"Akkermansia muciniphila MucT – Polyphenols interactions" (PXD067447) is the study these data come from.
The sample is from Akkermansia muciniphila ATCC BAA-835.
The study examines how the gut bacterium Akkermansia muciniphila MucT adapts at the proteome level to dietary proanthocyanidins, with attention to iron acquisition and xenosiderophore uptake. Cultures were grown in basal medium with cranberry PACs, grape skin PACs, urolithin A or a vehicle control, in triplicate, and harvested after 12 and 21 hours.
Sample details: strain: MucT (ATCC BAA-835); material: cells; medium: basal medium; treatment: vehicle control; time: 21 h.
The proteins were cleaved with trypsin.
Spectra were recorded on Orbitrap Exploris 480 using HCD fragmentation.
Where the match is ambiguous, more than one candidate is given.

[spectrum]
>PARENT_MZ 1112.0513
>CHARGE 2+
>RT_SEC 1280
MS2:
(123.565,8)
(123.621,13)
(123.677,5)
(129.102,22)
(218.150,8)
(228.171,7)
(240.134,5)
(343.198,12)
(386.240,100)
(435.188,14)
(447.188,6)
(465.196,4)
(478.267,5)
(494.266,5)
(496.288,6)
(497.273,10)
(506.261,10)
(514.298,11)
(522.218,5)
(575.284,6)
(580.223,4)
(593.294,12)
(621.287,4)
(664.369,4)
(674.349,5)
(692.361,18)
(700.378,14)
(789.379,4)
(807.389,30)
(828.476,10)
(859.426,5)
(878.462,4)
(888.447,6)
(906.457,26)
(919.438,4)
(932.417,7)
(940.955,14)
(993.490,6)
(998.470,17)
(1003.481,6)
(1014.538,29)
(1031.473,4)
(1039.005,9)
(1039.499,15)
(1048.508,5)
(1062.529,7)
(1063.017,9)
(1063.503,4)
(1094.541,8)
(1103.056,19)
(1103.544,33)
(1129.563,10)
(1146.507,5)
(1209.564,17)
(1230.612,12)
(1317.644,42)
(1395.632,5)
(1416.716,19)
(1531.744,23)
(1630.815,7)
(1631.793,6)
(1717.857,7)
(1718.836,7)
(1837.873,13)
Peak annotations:
* 218.150 = y2 +AK
* 386.240 = y4 +PA
* 514.298 = y5 +Q
* 700.378 = y6 +W
* 828.476 = y7 +K
* 1014.538 = y9 +GE
* 1129.563 = y10 +D
* 1230.612 = y11 +T
* 1317.644 = y12 +S
* 1416.716 = y13 +V
* 1531.744 = y14 +D
* 1630.815 = y15 +V
* 1717.857 = y16 +S
* 859.426 = y16^2+
* 940.955 = y17^2+ +Y
* 998.470 = y18^2+ +D
* 228.171 = b2 +VK
* 343.198 = b3 +D
* 506.261 = b4 +Y
* 593.294 = b5 +S
* 692.361 = b6 +V
* 807.389 = b7 +D
* 906.457 = b8 +V
* 993.490 = b9 +S
* 1094.541 = b10 +T
* 1209.564 = b11 +D
* 1395.632 = b13 +GE
* 1837.873 = b16 +KWQ
* 919.438 = b16^2+
* 1003.481 = b18^2+ +PA
* 1039.005 = b19^2+ +A
* 129.102 = y1-H2O
* 497.273 = y5-NH3
* 575.284 = b5-H2O
* 674.349 = b6-H2O
* 789.379 = b7-H2O
* 888.447 = b8-H2O
* 478.267 = a4
* 664.369 = a6
* 878.462 = a8
* 1103.056 = prec-H2O^2+
* 1103.544 = prec-NH3^2+
* 240.134 = int PAA
* 465.196 = int DYSV
* 1039.499 = b19^2+ isotope
Potential peptides:
- VKDYSVDVSTDGEKWQPAAK (secure, 99%)
Elemental formula: C98H151N25O34
Calculated mass: 2222.0855 Da
Bond coverage: 16 of 19
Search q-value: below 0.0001
Source protein: beta-galactosidase (Amuc_0824, B2UQC2)
Taxon: Akkermansia muciniphila
Precursor neutral mass: 2222.088 Da